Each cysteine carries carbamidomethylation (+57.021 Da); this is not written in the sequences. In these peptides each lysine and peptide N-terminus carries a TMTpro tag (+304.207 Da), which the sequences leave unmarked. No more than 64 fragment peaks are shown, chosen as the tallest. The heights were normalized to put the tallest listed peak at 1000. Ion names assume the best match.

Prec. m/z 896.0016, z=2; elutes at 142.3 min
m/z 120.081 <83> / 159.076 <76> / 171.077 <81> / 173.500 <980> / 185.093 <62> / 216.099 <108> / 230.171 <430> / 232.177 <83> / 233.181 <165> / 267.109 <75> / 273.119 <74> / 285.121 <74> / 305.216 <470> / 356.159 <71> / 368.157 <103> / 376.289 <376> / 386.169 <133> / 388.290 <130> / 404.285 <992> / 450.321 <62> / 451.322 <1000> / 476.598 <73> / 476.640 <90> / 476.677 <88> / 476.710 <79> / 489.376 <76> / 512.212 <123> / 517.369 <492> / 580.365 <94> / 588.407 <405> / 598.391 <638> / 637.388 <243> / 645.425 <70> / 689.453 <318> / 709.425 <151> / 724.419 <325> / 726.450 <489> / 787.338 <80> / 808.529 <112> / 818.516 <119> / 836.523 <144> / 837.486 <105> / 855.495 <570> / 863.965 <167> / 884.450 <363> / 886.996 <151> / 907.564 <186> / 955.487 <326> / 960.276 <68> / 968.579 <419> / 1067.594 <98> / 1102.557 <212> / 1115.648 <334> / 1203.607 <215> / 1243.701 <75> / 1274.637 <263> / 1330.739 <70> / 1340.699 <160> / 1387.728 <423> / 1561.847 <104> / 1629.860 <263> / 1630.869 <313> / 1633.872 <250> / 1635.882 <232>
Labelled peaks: Imm-F (120.081); tag ion (305.216); a1 (376.289); b1 (404.285); y1 (451.322); a2 (489.376); b2 (517.369); y2 (580.365); b3 (588.407); y3 (637.388); b4 (689.453); y4 (724.419); a5 (808.529); b5-H2O (818.516); b5 (836.523); y5 (884.450); parent-H2O++ (886.996); b6 (907.564); y6 (955.487); b7 (1067.594); y7 (1102.557); y8 (1203.607); y9 (1274.637); b10 (1340.699); y10 (1387.728)
Peptide call: VIATFACSGEK
Reliability: 99%
Competing matches: none
PTMs: only the fixed ones
Matched intensity: 50%
Organism: Mus musculus
Precursor neutral mass: 1789.989 Da

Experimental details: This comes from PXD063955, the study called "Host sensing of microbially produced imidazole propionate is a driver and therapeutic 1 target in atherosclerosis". The sample under study is from Mus musculus. Digestion of the proteins employed trypsin. Data were collected with HCD fragmentation on Orbitrap Fusion.